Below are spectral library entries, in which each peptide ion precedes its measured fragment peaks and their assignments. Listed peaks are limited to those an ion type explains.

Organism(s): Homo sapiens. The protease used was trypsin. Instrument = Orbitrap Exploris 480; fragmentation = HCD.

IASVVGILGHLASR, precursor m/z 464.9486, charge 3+
1022.609=0.212 (y10+)
923.533=0.680 (y9+)
753.438=0.618 (y7+)
640.351=1.000 (y6+)
583.330=0.118 (y5+)
446.270=0.270 (y4+)
343.196=0.149 (int. SVVG)
272.159=0.127 (b3+)
270.180=0.177 (int. VGI)
187.108=0.414 (int. SV)
185.128=0.513 (b2+)
171.111=0.140 (int. GI)
159.112=0.566 (int. SV-CO)
157.133=0.593 (a2+)
143.118=0.110 (int. GI-CO)
Probability: 99%

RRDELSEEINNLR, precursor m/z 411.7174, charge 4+
886.429=0.045 (b7+)
869.413=0.046 (b7-NH3+)
741.392=0.029 (y6-NH3+)
740.367=0.038 (b6-NH3+)
653.331=0.075 (b5-NH3+)
629.367=0.076 (y5+)
612.343=0.046 (y5-NH3+)
540.251=0.071 (b4-NH3+)
516.288=1.000 (y4+)
508.244=0.128 (b8++)
499.261=0.335 (y4-NH3+)
443.720=0.071 (b7++)
428.235=0.038 (b3+)
402.244=0.424 (y3+)
385.219=0.069 (y3-NH3+)
379.202=0.021 (b6++)
288.203=0.282 (y2+)
279.143=0.025 (b4++)
271.176=0.089 (y2-NH3+)
259.091=0.024 (int. EE)
241.082=0.027 (int. EE-H2O)
229.092=0.094 (int. NN)
228.133=0.046 (int. IN)
217.081=0.047 (int. SE)
201.122=0.024 (int. LS)
200.139=0.062 (int. IN-CO)
199.071=0.028 (int. SE-H2O)
189.087=0.026 (int. SE-CO)
183.112=0.032 (int. LS-H2O)
175.119=0.490 (y1+)
158.092=0.092 (y1-NH3+)
157.109=0.023 (b2++)
Probability: 99%